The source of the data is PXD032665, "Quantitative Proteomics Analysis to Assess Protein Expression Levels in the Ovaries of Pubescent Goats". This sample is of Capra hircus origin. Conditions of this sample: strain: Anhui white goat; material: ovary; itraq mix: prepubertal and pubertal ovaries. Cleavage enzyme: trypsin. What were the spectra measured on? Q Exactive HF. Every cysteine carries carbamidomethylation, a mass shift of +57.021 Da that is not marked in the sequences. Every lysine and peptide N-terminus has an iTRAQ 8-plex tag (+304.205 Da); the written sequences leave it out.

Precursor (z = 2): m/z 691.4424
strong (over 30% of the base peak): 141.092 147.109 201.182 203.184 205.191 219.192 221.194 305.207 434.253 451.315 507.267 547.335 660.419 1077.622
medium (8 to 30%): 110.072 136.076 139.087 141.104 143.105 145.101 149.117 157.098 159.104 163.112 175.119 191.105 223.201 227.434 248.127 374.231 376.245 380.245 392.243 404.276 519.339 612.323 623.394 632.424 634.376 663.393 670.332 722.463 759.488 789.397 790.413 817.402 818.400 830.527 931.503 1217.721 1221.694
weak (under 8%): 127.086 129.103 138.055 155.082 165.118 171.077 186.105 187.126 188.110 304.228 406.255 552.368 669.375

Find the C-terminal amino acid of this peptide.
Lysine (K)

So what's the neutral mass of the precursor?
It comes to 1380.870 Da, via (m/z − 1.00728) × 2.

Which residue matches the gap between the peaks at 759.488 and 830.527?
For a gap of 71.039, the match is alanine (A), with residue mass 71.037.

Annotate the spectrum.
451.315  y1
552.368  y2
623.394  y3
722.463  y4
434.253  b1
547.335  b2
660.419  b3
759.488  b4
830.527  b5
406.255  a1
519.339  a2
632.424  a3

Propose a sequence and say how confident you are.
ELLVATK
How sure: near certain

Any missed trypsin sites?
No missed sites.